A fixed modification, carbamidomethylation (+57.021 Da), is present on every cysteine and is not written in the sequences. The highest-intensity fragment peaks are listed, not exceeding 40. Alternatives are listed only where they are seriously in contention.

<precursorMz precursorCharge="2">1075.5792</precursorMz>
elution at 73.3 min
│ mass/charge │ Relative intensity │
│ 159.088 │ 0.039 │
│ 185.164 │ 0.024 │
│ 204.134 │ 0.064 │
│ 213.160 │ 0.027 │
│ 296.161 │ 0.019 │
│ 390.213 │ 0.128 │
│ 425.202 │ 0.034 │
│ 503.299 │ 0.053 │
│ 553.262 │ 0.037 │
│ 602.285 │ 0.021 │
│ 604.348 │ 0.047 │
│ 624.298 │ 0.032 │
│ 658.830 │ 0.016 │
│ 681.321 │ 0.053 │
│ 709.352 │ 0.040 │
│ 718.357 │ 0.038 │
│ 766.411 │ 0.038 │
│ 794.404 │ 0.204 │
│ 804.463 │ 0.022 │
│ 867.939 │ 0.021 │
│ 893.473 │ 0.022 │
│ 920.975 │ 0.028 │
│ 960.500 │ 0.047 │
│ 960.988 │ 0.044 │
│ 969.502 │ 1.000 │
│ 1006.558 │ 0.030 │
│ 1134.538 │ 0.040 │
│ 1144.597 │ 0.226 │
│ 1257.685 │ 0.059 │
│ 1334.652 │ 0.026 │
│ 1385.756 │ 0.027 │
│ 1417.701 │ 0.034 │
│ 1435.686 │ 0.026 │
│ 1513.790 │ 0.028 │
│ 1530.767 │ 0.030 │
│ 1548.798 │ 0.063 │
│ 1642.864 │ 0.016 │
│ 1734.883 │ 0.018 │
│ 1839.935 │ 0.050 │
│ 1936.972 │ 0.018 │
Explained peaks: 185.164 is a2; 204.134 is y2; 213.160 is b2; 296.161 is int(PPT); 390.213 is y3; 425.202 is int(PPTE); 503.299 is y4; 553.262 is int(PPTEQ); 604.348 is y5; 681.321 is int(PPTEQQ); 804.463 is y7; 893.473 is b8; 920.975 is y16++; 960.500 is y17-H2O++; 960.988 is y17-NH3++; 969.502 is y17++; 1006.558 is b9; 1144.597 is y10; 1257.685 is y11; 1385.756 is y12; 1513.790 is y13
Peptide: VLPPTEQQLPNESLTLWGK - very high
Formula: C98H156N24O30
Calculated mass: 2149.1419 Da
Error: +0.9 ppm
Backbone bonds with an ion: 11 of 18
Protein's organism: Sordaria macrospora
Measured neutral mass: 2149.144 Da

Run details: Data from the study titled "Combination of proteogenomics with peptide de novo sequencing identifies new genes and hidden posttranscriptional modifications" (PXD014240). Material from Sordaria macrospora was analysed. Sample conditions: strain: R19027 (wild type); genotype: wild type; genome: PRJNA391581; material: mycelium; time: 7 days; medium: BMM liquid medium; method: trypsin digestion, pH 8. Peptides were generated by digestion with trypsin.